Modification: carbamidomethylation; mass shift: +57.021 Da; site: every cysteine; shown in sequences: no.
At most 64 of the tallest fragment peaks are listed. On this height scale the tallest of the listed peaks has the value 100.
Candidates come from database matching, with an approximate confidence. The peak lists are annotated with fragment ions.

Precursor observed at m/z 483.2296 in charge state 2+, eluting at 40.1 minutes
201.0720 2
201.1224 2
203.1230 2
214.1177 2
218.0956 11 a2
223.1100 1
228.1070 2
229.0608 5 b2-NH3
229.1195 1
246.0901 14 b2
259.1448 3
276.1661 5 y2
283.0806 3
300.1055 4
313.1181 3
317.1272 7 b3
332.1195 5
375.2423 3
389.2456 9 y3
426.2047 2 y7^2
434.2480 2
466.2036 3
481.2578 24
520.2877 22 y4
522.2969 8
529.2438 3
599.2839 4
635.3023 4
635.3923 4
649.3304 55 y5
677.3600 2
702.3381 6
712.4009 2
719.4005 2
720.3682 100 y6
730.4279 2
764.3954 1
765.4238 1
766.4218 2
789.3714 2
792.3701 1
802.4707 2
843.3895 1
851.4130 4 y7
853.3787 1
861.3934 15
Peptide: NMAEMITR
Match probability: 0.99
Competing matches: nothing close
Mods: none
Monoisotopic mass: 964.4470 Da
Precursor error: -2.5 ppm
Bond coverage: 6 of 7
Protein match: Glucuronosyltransferase (LOC110500636, A0A8C7NCP7)
Organism: Oncorhynchus mykiss
Measured neutral mass: 964.445 Da

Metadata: The sample was taken from Oncorhynchus mykiss. Experimental condition: material: posterior intestinal mucosa; treatment: Yersinia ruckeri biotype 2 (A7959-11) bath exposure; time: 3 days post exposure; extract: FASP tryptic digest. Enzymatic digestion was performed using trypsin. Note that the instrument was TripleTOF 5600.